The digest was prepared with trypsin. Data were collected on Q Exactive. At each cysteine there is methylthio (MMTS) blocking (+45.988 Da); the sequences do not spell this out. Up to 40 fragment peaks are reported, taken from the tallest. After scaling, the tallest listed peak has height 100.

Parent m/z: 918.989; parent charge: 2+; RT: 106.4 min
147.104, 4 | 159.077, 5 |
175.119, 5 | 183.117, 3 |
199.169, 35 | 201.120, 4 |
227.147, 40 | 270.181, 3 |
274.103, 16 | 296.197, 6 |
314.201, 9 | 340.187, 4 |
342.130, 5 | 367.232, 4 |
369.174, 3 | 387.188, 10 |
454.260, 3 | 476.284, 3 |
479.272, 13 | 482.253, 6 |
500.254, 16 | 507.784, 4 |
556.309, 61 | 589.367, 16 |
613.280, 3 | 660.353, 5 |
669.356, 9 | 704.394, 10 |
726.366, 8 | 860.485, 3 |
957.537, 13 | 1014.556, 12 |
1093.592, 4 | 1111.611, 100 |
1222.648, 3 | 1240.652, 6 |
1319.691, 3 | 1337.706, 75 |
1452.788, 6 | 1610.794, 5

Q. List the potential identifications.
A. LLSADPEPGPGVDLSTLR
Estimated confidence: near certain, 99%

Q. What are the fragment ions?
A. 1111.611: y(11) | 1337.706: y(13) | 556.309: y(11)++ | 589.367: y(5) | 274.103: int(SAD) | 957.537: y(9) | 479.272: y(9)++ | 1014.556: y(10) | 704.394: y(6) | 387.188: int(LSAD) | 669.356: y(13)++ | 726.366: b(7) | 296.197: b(3)-H2O | 1240.652: y(12) | 1610.794: y(16) | 660.353: y(13)-H2O++ | 175.119: y(1) | 159.077: int(SA) | 342.130: int(DPE) | 367.232: b(4)-H2O | 1093.592: y(11)-H2O | 507.784: y(10)++ | 476.284: y(4) | 1319.691: y(13)-H2O | 860.485: y(8) | 1222.648: y(12)-H2O | 369.174: int(PGVD)

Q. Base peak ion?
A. It is y(11) at m/z 1111.611: the last 11 residues (PGPGVDLSTLR), charge 1+.

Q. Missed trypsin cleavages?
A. No missed cleavages.

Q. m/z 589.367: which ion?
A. mz=589.367; ion=y(5); description=the last 5 residues (LSTLR), charge 1+

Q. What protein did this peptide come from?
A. Cathelicidin-2 (CATHL2, Q2IAL7), residues 47 to 64.